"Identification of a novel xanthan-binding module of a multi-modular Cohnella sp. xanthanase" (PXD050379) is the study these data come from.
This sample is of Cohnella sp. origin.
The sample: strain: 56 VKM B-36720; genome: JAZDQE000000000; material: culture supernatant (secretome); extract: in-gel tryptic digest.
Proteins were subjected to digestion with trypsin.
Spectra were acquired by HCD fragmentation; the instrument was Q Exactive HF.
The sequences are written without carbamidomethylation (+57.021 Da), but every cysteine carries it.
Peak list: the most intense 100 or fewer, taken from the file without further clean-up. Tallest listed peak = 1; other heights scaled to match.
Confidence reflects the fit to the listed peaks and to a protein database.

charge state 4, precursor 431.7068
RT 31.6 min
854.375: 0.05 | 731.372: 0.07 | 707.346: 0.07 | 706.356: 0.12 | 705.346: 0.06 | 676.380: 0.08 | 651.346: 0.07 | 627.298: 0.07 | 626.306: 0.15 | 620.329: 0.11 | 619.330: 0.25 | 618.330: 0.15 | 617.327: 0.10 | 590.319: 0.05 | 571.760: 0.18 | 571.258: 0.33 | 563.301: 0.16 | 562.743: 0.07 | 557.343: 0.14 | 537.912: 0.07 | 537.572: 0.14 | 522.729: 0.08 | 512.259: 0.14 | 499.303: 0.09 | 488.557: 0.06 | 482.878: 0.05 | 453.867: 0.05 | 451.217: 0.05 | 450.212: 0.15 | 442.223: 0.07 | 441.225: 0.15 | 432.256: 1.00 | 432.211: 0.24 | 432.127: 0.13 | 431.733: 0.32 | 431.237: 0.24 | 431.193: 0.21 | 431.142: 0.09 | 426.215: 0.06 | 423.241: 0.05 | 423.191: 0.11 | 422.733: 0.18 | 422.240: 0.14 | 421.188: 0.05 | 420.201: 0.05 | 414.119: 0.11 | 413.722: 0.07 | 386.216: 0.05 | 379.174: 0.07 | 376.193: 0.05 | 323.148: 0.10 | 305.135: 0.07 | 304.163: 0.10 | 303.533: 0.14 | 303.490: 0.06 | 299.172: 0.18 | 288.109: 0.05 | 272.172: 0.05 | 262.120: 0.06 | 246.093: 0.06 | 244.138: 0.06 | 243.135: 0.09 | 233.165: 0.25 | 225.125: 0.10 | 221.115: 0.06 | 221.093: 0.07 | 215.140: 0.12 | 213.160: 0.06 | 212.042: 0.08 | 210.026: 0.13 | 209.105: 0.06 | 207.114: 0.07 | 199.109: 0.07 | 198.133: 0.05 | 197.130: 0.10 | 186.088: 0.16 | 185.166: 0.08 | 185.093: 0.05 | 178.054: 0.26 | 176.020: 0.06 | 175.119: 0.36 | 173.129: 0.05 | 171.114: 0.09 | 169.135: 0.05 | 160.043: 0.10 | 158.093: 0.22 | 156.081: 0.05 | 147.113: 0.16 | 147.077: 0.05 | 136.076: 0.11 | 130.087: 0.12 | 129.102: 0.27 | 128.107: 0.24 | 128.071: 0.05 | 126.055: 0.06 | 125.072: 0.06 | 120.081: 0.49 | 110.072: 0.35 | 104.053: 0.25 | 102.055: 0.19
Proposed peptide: LFNAHPTGEMNAHER
Probability correct: 0.99
Modified residues: none
Share of listed intensity explained: 30%
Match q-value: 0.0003
Marked peaks:
102.055,imm. E
104.053,imm. M
110.072,imm. H
120.081,imm. F
158.093,y1-NH3
175.119,y1
221.115,y3 2+
233.165,a2
304.163,y2
305.135,y5-NH3 2+
323.148,int(NAH)
379.174,y6 2+
420.201,int(NAHP)
441.225,y3
488.557,y13 3+
512.259,y4
522.729,y9 2+
537.572,y14 3+
562.743,y10-NH3 2+
571.258,y10 2+
571.760,y10 2+ 13C
626.306,y5